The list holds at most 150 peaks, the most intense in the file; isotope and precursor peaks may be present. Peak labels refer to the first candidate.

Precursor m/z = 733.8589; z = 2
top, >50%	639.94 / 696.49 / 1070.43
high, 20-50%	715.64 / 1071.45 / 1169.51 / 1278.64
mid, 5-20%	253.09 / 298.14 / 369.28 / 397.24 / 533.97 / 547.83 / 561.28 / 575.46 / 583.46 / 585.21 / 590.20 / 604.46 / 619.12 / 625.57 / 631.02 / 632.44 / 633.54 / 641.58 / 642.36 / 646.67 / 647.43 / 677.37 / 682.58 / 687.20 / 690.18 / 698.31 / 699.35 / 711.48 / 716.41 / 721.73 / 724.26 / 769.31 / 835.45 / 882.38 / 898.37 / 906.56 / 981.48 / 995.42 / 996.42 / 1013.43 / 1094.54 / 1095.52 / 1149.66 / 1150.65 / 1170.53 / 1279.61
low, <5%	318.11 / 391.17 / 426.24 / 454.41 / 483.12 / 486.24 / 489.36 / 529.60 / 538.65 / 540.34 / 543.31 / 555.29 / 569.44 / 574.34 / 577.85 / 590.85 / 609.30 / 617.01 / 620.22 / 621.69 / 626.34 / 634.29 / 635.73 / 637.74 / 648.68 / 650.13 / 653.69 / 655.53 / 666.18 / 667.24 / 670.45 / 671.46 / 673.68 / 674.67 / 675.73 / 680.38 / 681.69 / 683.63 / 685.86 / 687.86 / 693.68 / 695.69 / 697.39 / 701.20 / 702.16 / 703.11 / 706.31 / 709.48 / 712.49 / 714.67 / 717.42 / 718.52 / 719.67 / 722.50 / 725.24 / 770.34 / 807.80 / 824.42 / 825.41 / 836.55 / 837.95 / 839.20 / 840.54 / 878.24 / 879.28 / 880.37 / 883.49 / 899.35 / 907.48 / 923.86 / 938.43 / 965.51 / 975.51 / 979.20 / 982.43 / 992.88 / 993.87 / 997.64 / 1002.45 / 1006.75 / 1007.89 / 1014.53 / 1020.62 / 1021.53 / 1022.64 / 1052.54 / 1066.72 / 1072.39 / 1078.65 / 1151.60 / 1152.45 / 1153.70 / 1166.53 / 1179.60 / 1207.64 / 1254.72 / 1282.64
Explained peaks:
mz,ion
318.11,y3 +ELG
561.28,y6 +N(deam)GA
632.44,y7 +A
898.37,y9 +EH
1013.43,y10 +D
1070.43,y11 +G
1169.51,y12 +V
585.21,y12²⁺
1282.64,y13 +I
298.14,b3 +LAI
397.24,b4 +V
454.41,b5 +G
698.31,b7 +DE
835.45,b8 +H
906.56,b9 +A
1149.66,b12 +N(deam)GA
1278.64,b13 +E
639.94,b13²⁺
696.49,b14²⁺ +L
880.37,y9-H2O
995.42,y10-H2O
1152.45,y12-NH3
680.38,b7-H2O
369.28,a4
836.55,b8 M+1
899.35,y9 M+1
907.48,b9 M+1
1014.53,y10 M+1
1071.45,y11 M+1
1150.65,b12 M+1
1170.53,y12 M+1
1279.61,b13 M+1
Assignment: LAIVGDEHAN(deam)GAELG
Confidence: highly likely
Modifications: deamidation on N10; Chemical formula: C62H99N17O24; Precursor error: -1.1 ppm; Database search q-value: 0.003; Stretches of unproven order: L1-A2, N10-A12

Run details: Enzyme used for proteolysis: trypsin. The measurements used LTQ Orbitrap Velos as the mass spectrometer and CID for fragmentation. MS2 resolution: low (0.5 m/z tolerance).